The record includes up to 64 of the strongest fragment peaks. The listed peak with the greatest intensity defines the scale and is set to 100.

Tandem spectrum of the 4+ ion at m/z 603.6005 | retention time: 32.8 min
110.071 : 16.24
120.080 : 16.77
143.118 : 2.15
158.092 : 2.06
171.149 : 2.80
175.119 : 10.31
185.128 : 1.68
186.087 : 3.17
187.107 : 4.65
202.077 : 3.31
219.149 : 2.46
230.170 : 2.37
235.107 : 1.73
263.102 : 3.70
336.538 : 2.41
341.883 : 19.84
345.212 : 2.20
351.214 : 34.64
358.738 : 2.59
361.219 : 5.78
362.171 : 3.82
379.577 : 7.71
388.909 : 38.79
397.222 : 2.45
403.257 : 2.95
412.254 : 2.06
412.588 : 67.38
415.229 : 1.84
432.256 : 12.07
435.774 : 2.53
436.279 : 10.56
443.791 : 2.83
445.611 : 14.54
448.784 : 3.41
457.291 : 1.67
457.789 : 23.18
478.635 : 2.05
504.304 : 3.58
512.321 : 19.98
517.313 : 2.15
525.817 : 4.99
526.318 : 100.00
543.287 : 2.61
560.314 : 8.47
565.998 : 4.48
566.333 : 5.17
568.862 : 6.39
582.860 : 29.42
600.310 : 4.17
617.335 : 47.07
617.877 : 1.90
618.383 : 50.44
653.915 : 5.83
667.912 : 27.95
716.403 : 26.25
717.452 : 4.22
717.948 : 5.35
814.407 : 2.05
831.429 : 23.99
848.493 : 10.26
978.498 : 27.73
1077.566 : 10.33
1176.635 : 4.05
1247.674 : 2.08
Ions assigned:
y1 175.119
y3 361.219
y4 432.256
y5 560.314
y6 617.335
y7 716.403
y8 831.429
y9 978.498
y10 1077.566
y11 1176.635
y12 1247.674
b2(2+) 358.738
b4(2+) 457.789
b5(2+) 526.318
b5(3+) 351.214
b6(2+) 582.860
b6(3+) 388.909
b7(2+) 618.383
b7(3+) 412.588
b8(2+) 667.912
b8(3+) 445.611
b9(2+) 717.452
b9(3+) 478.635
b11(2+) 848.493
b11(3+) 565.998
y1-17 158.092
y4-17 415.229
y5-17 543.287
y6-17 600.310
y8-17 814.407
b4-18(2+) 448.784
b5-18(2+) 517.313
int LA 185.128
int GQ 186.087
int SV 187.107
int FD-28 235.107
int FD 263.102
int VFD 362.171
immonium H 110.071
immonium F 120.080
tag ion 230.170
b11(3+) isotope 566.333
b9(2+) isotope 717.948
Suggested sequence: [TMT6plex]-EK[TMT6plex]PTHLAVVFDVGQASVR (high, 99%)
Calculated monoisotopic mass: 2410.3738 Da
Matched intensity: 86%
Protein match: DNA polymerase I (polA, A0AAD0Z2S9)
Neutral mass: 2410.373 Da
Residues whose order the peaks leave open: E1-K2, P3-T4, S16-V17

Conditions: Sample from Chryseobacterium sp. P567. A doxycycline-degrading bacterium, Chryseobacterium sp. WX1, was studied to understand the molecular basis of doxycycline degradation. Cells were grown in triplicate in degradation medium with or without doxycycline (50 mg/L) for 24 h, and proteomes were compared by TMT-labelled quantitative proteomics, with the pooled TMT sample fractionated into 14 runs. The sample: strain: WX1; material: cells; time: 24 h; medium: doxycycline degradation medium. The proteins had been digested by trypsin. Peptides were fragmented with HCD and the spectra were recorded on Orbitrap Exploris 480.